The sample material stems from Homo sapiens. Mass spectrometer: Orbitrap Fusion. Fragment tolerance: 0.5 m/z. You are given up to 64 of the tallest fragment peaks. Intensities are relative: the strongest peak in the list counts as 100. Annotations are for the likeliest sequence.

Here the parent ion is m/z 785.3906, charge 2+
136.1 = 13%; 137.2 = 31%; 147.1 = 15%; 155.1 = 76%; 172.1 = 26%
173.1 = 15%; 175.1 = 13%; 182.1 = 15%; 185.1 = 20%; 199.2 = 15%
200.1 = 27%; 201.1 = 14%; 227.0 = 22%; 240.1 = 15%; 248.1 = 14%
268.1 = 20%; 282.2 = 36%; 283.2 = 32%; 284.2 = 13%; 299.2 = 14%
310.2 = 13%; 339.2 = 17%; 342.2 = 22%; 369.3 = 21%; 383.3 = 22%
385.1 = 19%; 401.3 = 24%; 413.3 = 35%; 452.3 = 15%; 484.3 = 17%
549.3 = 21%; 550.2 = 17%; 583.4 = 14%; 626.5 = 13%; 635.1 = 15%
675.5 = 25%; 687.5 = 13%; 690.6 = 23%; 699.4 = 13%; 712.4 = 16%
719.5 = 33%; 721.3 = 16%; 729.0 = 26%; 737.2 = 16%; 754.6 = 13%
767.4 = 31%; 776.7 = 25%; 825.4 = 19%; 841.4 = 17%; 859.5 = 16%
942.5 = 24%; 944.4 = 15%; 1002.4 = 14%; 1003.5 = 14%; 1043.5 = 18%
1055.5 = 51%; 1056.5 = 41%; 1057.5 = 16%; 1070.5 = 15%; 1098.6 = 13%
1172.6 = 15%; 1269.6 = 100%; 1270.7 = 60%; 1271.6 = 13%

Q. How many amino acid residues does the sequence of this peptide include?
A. 14 amino acid residues.

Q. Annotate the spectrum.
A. 155.1 -> y1 +K[Label:13C(6)15N(2)], 268.1 -> y2 +L, 383.3 -> y3 +D, 484.3 -> y4 +T, 583.4 -> y5 +V, 712.4 -> y6 +E, 841.4 -> y7 +E, 942.5 -> y8 +T, 1043.5 -> y9 +T, 1172.6 -> y10 +E, 1269.6 -> y11 +P, 699.4 -> y12^2 +Q, 137.2 -> y1-H2O, 1270.7 -> y11 isotope

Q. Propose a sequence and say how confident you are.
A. ATQPETTEEVTDLK[Label:13C(6)15N(2)] (0.99)

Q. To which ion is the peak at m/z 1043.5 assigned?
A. m/z 1043.5 corresponds to y9, i.e. the last 9 residues (TTEEVTDLK), charge 1+.